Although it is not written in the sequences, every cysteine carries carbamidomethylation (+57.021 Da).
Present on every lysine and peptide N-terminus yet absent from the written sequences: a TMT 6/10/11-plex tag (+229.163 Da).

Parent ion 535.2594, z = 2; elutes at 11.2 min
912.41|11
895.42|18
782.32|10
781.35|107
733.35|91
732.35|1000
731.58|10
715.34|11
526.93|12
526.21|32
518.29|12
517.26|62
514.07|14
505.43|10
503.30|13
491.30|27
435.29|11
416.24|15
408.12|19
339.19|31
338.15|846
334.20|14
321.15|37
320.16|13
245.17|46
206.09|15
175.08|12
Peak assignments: 175.08 (y1 +R), 338.15 (y2 +Y), 732.35 (b5), 895.42 (b6 +Y), 321.15 (y2-NH3), 526.21 (prec-H2O++), 733.35 (b5 iso1)
Top hit: GENSDYR - 90%
Mods: only the fixed ones | Chemical formula: C41[13C]4H69N12[15N]O17 | Monoisotopic mass: 1068.5039 Da | Protein match: Palmitoyl thioesterase CPT1C (Cpt1c, Q8BGD5) | Protein positions: 772-778 | Protein's organism: Mus musculus

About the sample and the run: Species: Mus musculus. The digestion used trypsin. Instrument: Orbitrap Fusion Lumos, CID. Low-resolution MS/MS; allow 0.5 m/z on fragment masses.